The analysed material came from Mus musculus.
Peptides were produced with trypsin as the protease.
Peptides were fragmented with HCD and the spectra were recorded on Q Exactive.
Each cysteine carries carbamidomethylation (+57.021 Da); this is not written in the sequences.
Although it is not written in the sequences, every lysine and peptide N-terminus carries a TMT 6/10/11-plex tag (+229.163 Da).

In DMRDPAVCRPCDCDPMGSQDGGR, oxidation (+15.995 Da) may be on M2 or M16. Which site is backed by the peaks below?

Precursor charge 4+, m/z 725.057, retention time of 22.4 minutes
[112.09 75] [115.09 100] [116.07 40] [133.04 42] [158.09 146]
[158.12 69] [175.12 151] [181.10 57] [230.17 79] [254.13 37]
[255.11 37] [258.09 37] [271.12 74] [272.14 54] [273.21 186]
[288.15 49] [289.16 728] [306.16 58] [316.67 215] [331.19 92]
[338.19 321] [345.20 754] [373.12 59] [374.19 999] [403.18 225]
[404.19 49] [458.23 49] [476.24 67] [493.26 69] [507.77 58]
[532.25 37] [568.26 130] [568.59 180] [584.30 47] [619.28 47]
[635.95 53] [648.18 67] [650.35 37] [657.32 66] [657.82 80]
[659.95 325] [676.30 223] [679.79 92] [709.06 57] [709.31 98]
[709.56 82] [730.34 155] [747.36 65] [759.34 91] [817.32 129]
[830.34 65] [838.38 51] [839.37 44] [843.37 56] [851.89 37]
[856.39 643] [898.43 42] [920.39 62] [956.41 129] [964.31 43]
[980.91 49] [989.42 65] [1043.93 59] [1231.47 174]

Judged by b3++ at 316.67, b4++ at 374.19 and b14+++ at 659.95, the fit is to M16 and not to M2. The position is M16, as in DMRDPAVCRPCDCDPM(ox)GSQDGGR.

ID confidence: 0.99
Ion assignments: immonium R-NH3 112.09, immonium C(cam) 133.04, y1-NH3 158.09, y1 175.12, intact tag 230.17, internal PC 258.09, y3-NH3 272.14, internal MR 288.15, y3 289.16, b3++ 316.67, b1 345.20, internal PCD 373.12, b4++ 374.19, internal MRD 403.18, y4 404.19, b6++ 458.23, b2 476.24, b7++ 507.77, y5 532.25, b12+++ 568.26, b12+++ M+1 568.59, internal PAVCR 584.30, y6 619.28, internal PCDCD 648.18, b9-NH3++ 657.32, b9-NH3++ M+1 657.82, b14+++ 659.95, y7 676.30, prec-CH4SO++++ 709.06, prec-CH4SO++++ M+1 709.31, prec-CH4SO++++ M+2 709.56, b4-NH3 730.34, b4 747.36, y8-CH4SO 759.34, b12-NH3++ 843.37, b12++ 851.89, y9-CH4SO 856.39, b6-NH3 898.43, y9 920.39, b14-NH3++ 980.91, b14++ 989.42